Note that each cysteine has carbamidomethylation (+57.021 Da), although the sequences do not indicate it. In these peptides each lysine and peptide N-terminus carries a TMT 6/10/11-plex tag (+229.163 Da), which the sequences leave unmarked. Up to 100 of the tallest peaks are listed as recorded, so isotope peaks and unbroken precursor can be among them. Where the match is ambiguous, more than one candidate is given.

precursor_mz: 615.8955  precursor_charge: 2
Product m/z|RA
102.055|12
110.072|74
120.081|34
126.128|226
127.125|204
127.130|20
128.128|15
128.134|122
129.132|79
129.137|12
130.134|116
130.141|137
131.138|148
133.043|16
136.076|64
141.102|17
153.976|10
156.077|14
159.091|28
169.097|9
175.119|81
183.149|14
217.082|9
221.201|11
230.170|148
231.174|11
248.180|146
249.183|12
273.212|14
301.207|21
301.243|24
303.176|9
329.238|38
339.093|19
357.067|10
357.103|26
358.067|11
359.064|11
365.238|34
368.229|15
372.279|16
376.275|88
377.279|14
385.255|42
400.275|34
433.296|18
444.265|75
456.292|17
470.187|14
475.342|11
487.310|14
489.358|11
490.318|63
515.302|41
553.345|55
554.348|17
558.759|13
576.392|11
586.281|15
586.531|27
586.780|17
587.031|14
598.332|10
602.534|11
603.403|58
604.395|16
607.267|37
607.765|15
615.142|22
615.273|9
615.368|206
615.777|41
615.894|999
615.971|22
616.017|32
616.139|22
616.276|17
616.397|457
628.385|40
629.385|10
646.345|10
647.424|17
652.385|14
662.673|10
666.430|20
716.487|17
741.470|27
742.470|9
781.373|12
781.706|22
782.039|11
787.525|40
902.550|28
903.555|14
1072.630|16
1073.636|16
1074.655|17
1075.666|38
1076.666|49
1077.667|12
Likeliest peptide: VDAILGGK
Posterior probability: 99%
Modifications: only the fixed ones
Monoisotopic mass: 1229.7749 Da
Share of listed intensity explained: 56%
Backbone bonds with an ion: 7 of 7
Order not shown by the fragments: none
Assignments:
y(1)	376.275
y(2)	433.296
y(3)	490.318
y(4)	603.403
y(5)	716.487
y(6)	787.525
y(7)	902.550
b(1)	329.238
b(2)	444.265
b(3)	515.302
b(4)	628.385
b(5)	741.470
a(1)	301.243
a(3)	487.310
parent++	615.894
cleaved tag	230.170
tag reporter	126.128
tag reporter	127.125
tag reporter	127.130
tag reporter	128.128
tag reporter	128.134
tag reporter	129.132
tag reporter	129.137
tag reporter	130.134
tag reporter	130.141
tag reporter	131.138
cleaved tag isotope	231.174
y(1) isotope	377.279
b(4) isotope	629.385
b(5) isotope	742.470
y(7) isotope	903.555

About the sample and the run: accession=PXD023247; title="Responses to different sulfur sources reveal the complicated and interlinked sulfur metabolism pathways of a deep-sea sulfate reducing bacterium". The sample was prepared from Oceanidesulfovibrio marinus. Sample details: run type: fraction series; strain: CS1; material: cells. For digestion, trypsin was used. Fragmentation by HCD; spectra measured on Q Exactive Plus.